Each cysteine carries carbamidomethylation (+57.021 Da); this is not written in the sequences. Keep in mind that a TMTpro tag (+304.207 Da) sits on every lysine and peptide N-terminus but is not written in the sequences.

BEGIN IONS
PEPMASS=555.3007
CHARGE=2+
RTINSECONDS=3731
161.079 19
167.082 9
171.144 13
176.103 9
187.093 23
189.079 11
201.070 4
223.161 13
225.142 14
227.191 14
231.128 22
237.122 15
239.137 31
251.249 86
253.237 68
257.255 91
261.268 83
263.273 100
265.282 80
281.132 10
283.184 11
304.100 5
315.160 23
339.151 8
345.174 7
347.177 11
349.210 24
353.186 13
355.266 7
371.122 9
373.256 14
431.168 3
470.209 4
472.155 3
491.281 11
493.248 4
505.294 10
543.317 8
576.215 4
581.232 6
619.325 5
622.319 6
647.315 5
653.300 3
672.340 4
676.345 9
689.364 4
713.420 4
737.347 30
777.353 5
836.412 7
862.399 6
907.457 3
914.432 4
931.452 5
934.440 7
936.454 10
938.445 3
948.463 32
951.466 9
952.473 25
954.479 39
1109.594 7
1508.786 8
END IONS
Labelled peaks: 373.256: y3 +VVR, 619.325: y5 +MD, 676.345: y6 +G, 491.281: b2 +EG, 622.319: b3 +M, 737.347: b4 +D, 836.412: b5 +V, 1109.594: prec
Proposed sequence: EGMDVVR
Estimated probability: 60%
Measured neutral mass: 1108.587 Da

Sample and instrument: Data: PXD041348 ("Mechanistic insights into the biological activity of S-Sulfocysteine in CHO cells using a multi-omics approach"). The origin of the sample is Cricetulus griseus. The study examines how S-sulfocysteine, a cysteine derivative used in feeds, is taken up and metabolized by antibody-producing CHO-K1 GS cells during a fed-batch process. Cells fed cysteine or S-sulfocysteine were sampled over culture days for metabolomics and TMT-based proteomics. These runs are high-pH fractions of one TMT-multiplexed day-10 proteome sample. Experimental condition: run type: fraction series; strain: CHO-K1 GS; material: cells; extract: tryptic peptides, high pH reversed-phase fraction; fraction: fraction 1. Peptides were produced with trypsin as the protease. Instrument for these spectra: timsTOF Pro.